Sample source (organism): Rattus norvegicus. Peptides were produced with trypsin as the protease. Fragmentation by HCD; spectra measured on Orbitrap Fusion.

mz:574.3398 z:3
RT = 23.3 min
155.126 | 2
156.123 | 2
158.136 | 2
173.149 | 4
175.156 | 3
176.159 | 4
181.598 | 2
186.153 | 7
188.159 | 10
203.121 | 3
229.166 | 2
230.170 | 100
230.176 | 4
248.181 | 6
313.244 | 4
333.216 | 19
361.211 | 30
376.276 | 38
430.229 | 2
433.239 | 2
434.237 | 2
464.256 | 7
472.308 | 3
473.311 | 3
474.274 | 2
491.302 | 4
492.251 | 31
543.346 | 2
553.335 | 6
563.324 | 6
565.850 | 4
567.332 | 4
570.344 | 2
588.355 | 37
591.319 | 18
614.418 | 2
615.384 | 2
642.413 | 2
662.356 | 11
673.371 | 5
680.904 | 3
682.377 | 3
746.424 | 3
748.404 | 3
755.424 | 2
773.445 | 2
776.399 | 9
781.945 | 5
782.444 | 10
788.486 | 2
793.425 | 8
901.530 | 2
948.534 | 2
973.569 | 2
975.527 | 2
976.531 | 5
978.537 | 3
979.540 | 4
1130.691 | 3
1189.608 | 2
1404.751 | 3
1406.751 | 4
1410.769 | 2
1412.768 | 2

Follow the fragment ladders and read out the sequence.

The precursor is at m/z 574.3398, its charge is 3+, and its neutral mass is 1719.998 Da.

y series, read from the C-terminus, beginning at water plus a proton (19.018):
y1 376.276: +357.258 = K(+229.16)
y2 491.302: +115.026 = D
y3 588.355: +97.053 = P
y? 1130.691: +542.336 = a gap (residues unknown)
Last y ion to MH+: 590.31 = a gap (residues unknown)

In the b series, reading runs from the N-terminus and begins at a proton (1.007):
b1 361.211: +360.204 = M with the terminal +229.16
b2 492.251: +131.040 = M
b3 591.319: +99.068 = V
b4 662.356: +71.037 = A
b5 776.399: +114.043 = N

Given the precursor mass, the b ion at 776.399 and the y ion at 588.355 break bonds that are 357.26 apart: K(+229.16)

The assignment is (tmt)-MMVANK(tmt)PDK(tmt), and calculation gives its mass as 1719.998 Da.

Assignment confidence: firm
Peak annotations:
376.276	y(1)
491.302	y(2)
588.355	y(3)
473.311	y(4)²⁺
1130.691	y(6)
565.850	y(6)²⁺
615.384	y(7)²⁺
680.904	y(8)²⁺
361.211	b(1)
492.251	b(2)
591.319	b(3)
662.356	b(4)
776.399	b(5)
567.332	b(6)²⁺
673.371	b(8)²⁺
474.274	y(2)-NH3
570.344	y(3)-H2O
333.216	a(1)
464.256	a(2)
563.324	a(3)
748.404	a(5)
472.308	int. NK(tmt)
543.346	int. ANK(tmt)
642.413	int. VANK(tmt)
230.170	cleaved tag